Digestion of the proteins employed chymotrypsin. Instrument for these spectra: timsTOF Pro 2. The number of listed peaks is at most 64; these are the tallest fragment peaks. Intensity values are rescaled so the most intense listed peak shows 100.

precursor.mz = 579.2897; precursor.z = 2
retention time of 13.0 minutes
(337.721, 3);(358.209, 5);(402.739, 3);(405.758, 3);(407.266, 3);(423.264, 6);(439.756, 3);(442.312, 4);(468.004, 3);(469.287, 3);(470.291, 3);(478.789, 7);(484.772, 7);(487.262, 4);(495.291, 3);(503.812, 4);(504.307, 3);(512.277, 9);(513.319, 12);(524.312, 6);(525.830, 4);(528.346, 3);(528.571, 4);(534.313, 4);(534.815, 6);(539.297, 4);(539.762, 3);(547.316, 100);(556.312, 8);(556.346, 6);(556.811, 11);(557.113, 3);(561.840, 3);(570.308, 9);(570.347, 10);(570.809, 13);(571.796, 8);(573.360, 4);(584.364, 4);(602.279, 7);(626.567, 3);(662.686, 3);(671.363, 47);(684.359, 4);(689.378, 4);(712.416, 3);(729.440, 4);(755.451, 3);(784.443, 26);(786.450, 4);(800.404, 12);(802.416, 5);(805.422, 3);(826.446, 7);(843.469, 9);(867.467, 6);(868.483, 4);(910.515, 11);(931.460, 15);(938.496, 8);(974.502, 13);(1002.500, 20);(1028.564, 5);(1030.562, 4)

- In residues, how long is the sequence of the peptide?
  A total of 10 residues.

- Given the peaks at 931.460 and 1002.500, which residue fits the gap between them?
  The distance between the peaks is 71.040, which fits the residue mass of alanine (A), 71.037.

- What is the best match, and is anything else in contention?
  SNRVVDLM[Oxidation]AH (prob. 99%)

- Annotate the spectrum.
  internal NRVV: 469.287
b5-NH3: 539.297
b5: 556.312
precursor-H2O^2+: 570.308
y5: 602.279
b6: 671.363
b7: 784.443
y7: 800.404
b8-CH4SO: 867.467
b8-CH4SO isotope: 868.483
b8: 931.460
y8-H2O: 938.496
b9: 1002.500

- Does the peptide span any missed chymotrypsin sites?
  1, located after L7.

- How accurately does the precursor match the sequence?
  The expected m/z is 579.2902, making the error -0.9 ppm.